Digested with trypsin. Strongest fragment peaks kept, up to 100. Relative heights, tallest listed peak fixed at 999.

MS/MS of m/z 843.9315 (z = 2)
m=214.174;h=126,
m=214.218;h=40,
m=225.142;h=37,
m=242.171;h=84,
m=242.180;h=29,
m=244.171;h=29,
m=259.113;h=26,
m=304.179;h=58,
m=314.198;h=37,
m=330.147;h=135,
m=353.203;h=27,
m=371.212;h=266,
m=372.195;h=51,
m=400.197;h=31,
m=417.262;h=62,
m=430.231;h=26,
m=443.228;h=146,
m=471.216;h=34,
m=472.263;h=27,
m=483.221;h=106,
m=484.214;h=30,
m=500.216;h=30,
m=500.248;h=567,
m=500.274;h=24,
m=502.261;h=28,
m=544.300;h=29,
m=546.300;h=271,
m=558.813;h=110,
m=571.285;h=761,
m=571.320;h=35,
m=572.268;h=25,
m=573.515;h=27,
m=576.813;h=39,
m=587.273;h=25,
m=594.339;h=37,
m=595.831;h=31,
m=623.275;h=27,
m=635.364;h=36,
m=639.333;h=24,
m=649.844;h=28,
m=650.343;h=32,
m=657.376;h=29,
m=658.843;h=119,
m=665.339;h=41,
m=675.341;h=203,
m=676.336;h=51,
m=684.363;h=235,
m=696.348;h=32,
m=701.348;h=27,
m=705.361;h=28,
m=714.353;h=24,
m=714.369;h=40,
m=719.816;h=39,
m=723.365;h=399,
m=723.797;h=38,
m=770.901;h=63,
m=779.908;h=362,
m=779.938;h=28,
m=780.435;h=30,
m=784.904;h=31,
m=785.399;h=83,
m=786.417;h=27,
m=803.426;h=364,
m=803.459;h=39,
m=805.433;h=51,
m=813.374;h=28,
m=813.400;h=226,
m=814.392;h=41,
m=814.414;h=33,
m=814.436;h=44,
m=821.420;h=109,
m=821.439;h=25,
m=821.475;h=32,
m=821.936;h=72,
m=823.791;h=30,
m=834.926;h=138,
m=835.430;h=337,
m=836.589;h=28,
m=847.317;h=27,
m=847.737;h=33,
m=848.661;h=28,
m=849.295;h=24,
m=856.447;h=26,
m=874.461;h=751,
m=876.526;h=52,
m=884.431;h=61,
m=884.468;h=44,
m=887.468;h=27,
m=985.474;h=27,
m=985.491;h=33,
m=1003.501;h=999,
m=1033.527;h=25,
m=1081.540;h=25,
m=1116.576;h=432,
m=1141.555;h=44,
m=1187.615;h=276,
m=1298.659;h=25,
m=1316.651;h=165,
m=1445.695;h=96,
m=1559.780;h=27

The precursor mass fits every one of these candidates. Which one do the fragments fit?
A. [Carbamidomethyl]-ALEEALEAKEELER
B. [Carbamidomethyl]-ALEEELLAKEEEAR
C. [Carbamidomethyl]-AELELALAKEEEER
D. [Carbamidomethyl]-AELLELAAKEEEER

Answer: A

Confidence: 0.90
Matched peaks: 500.274 = int. KEEL, 502.261 = y8++, 571.285 = b10++, 649.844 = y11-H2O++, 650.343 = y11-H2O++ 13C, 658.843 = y11++, 675.341 = y5, 684.363 = b6, 714.353 = y12-H2O++, 723.365 = y12++, 770.901 = y13-H2O++, 779.908 = y13++, 785.399 = a7, 803.426 = y6, 813.400 = b7, 834.926 = precursor-H2O++, 835.430 = precursor-NH3++, 856.447 = y7-H2O, 874.461 = y7, 884.431 = b8, 985.491 = y8-H2O, 1003.501 = y8, 1116.576 = y9, 1141.555 = b10, 1187.615 = y10, 1298.659 = y11-H2O, 1316.651 = y11, 1445.695 = y12